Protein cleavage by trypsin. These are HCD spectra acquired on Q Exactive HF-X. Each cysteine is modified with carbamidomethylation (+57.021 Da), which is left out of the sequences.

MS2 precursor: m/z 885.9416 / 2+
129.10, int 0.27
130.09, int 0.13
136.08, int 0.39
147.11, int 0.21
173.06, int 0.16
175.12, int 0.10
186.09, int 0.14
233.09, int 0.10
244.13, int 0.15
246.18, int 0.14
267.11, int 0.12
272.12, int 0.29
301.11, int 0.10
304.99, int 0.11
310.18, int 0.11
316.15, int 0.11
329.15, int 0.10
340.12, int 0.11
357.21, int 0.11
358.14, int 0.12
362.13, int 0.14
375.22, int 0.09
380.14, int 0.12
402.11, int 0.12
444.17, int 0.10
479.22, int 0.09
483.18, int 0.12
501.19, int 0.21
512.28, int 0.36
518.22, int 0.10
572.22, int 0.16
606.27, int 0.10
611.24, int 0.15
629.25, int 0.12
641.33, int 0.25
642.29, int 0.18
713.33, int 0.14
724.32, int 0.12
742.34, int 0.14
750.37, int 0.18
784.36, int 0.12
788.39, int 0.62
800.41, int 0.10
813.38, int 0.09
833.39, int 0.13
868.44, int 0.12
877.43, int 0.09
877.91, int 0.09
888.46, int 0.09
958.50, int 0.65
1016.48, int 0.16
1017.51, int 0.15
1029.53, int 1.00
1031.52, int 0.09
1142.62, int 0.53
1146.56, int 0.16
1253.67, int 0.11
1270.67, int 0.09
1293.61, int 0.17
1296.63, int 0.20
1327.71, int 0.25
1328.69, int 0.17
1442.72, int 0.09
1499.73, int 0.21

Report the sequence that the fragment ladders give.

From precursor m/z 885.9416 and charge 2+, the neutral mass comes to 1769.869 Da.

y series read C-terminus first; origin at water plus a proton (19.018):
y1 147.11: +128.09 = K
y2 246.18: +99.07 = V
y3 375.22: +129.04 = E
y4 512.28: +137.06 = H
y5 641.33: +129.05 = E
y6 788.39: +147.06 = F
y8 958.50: +170.11 = tentatively A + V, or G + L/I, order unknown
y9 1029.53: +71.03 = A
y10 1142.62: +113.09 = L/I
y11 1270.67: +128.05 = Q
y13 1442.72: +172.05 = tentatively D + G, order unknown
y14 1499.73: +57.01 = G
Remainder from the last y ion to MH+: 271.15 = tentatively D + R, order unknown

b-ion series, N-terminus onward, starting at 1.007 (a proton):
b2 173.06: +172.05 = tentatively D + G, order unknown
b3 272.12: +99.06 = V
b4 329.15: +57.03 = G
b5 444.17: +115.02 = D
b6 501.19: +57.02 = G
b7 629.25: +128.06 = Q
b8 742.34: +113.09 = L/I
b9 813.38: +71.04 = A

From these steps alone: [172.05 Da]VGDGQLA[170.11 Da]FEHEVK. Mass does not tell L from I, so L stands for either.

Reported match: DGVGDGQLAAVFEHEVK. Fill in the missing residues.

DG accounts for the 172.05 gap (calc. 172.048).
AV accounts for the 170.11 gap (calc. 170.106).
The peptide's calculated mass is 1769.858 Da.

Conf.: near certain
Ion assignments:
mz,ion
129.10,y1-H2O
130.09,y1-NH3
147.11,y1
173.06,b2
186.09,internal GQ
244.13,a3
246.18,y2
267.11,internal EH
272.12,b3
301.11,internal DGQ
329.15,b4
357.21,y3-H2O
358.14,internal GDGQ
375.22,y3
444.17,b5
483.18,b6-H2O
501.19,b6
512.28,y4
611.24,b7-H2O
629.25,b7
641.33,y5
724.32,b8-H2O
742.34,b8
750.37,y14++
788.39,y6
813.38,b9
877.43,parent-NH3++
958.50,y8
1029.53,y9
1142.62,y10
1253.67,y11-NH3
1270.67,y11
1327.71,y12
1442.72,y13
1499.73,y14